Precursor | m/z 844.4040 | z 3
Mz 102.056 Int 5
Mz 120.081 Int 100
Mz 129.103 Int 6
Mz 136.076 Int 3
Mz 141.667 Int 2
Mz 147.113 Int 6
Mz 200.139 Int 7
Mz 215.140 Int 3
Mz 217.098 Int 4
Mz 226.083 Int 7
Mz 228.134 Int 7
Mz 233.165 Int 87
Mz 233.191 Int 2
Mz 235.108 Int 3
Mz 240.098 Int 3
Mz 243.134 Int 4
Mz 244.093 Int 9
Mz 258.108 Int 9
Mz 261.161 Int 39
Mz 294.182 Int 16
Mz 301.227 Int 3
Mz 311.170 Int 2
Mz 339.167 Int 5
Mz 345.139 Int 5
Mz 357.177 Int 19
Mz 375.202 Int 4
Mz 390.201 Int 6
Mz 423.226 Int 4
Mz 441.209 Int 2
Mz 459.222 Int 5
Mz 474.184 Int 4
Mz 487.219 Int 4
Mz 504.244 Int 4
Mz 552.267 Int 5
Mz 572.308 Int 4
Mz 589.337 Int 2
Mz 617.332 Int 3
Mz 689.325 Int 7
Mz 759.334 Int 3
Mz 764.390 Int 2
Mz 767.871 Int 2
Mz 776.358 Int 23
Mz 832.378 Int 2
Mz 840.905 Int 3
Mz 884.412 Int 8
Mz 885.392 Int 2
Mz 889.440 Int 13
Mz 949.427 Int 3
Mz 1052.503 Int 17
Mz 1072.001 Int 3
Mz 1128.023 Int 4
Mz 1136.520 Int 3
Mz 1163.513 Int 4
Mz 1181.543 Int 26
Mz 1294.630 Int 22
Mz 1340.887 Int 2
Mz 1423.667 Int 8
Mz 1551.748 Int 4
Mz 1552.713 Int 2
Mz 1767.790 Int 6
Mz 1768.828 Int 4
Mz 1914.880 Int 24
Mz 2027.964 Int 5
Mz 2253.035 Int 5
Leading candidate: FLENLFSEQEIEYLSHEEFK (firm, 99%)
Monoisotopic mass: 2530.1904 Da | Precursor error: -0.1 ppm | Matched intensity: 93% | Bonds covered: 18 of 19 | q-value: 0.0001 | Protein: D-ribose pyranase (rbsD, P36946)
Peaks accounted for:
* 102.056 = imm E
* 120.081 = imm F
* 129.103 = y1-H2O+
* 136.076 = imm Y
* 147.113 = y1+
* 200.139 = internal NL-CO
* 215.140 = internal LE-CO
* 217.098 = internal FS-H2O
* 226.083 = internal EN-H2O
* 228.134 = internal NL
* 233.165 = a2+
* 235.108 = internal FS
* 240.098 = internal EQ-H2O
* 243.134 = internal LE
* 244.093 = internal EN
* 258.108 = internal EQ
* 261.161 = b2+
* 294.182 = y2+
* 339.167 = internal LEN-H2O
* 345.139 = internal SEQ
* 357.177 = internal LEN
* 375.202 = internal NLF
* 390.201 = b3+
* 423.226 = y3+
* 474.184 = internal SEQE
* 487.219 = b4-NH3+
* 504.244 = b4+
* 552.267 = y4+
* 589.337 = a5+
* 617.332 = b5+
* 689.325 = y5+
* 759.334 = y6-NH3+
* 764.390 = b6+
* 767.871 = y12-NH3++
* 776.358 = y6+
* 832.378 = y13-NH3++
* 840.905 = y13++
* 884.412 = y14++
* 889.440 = y7+
* 949.427 = y15-NH3++
* 1052.503 = y8+
* 1181.543 = y9+
* 1294.630 = y10+
* 1423.667 = y11+
* 1551.748 = y12+
* 1767.790 = y14+
* 1914.880 = y15+
* 2027.964 = y16+
* 2253.035 = y18-H2O+

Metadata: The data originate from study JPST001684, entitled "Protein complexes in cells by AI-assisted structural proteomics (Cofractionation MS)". The specimen is from Bacillus subtilis subsp. subtilis str. 168. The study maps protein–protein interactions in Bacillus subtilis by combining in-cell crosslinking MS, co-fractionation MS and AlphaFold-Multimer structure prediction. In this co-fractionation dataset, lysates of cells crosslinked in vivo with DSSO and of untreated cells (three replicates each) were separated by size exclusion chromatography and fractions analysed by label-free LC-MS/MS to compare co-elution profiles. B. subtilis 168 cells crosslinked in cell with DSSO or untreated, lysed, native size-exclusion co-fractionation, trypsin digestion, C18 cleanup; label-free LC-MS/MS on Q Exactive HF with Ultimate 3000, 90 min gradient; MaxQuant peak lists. Sample details: strain: 168. The digest was prepared with trypsin.